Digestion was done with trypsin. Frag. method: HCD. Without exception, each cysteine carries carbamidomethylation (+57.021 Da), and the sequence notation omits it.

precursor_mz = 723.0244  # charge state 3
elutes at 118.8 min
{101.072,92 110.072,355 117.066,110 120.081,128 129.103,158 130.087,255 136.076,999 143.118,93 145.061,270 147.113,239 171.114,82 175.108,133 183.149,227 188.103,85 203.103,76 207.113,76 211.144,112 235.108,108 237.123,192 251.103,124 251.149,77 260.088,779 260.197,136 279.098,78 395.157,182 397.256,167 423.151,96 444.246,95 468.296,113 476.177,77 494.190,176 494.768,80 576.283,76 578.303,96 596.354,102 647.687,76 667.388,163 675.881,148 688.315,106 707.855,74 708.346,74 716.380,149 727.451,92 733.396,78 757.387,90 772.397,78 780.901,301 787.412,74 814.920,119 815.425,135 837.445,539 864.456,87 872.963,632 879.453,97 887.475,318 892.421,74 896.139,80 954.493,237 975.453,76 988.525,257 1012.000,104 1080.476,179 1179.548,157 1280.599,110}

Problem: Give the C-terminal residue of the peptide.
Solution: K (lysine).

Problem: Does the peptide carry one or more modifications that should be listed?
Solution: The answer is no.

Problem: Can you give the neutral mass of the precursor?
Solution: It comes to 2166.051 Da, via (m/z − 1.00728) × 3.

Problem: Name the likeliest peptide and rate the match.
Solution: SGDYALERMGVTYGAQAHLK, very high, 99%

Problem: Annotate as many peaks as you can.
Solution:
imm(Q): 101.072
imm(H): 110.072
a2: 117.066
y1-H2O: 129.103
y1-NH3: 130.087
imm(Y): 136.076
b2: 145.061
y1: 147.113
internal-YA-CO: 207.113
internal-YA: 235.108
internal-DY-CO: 251.103
internal-HL: 251.149
b3: 260.088
y2: 260.197
internal-DY: 279.098
a4: 395.157
y3: 397.256
b4: 423.151
y8(2+): 444.246
y4: 468.296
b5-H2O: 476.177
b5: 494.190
y9(2+): 494.768
y5: 596.354
y6: 667.388
y13(2+): 716.380
y14-NH3(2+): 772.397
y14(2+): 780.901
y15(2+): 837.445
y16-NH3(2+): 864.456
y16(2+): 872.963
y8: 887.475
b8: 892.421
y17(2+): 954.493
y9: 988.525
y18(2+): 1012.000
b10: 1080.476
b11: 1179.548
b12: 1280.599

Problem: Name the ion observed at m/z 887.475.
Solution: m/z 887.475 is due to y8, that is, the last 8 residues (YGAQAHLK), charge 1+.

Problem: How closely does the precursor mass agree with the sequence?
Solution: From the calculated m/z, 723.0249, an error of -0.7 ppm follows.

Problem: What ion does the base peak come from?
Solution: What appears at m/z 136.076 is imm(Y), namely the immonium ion of tyrosine.

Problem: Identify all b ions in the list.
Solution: b2, b3, b4, b5, b8, b10, b11 and b12.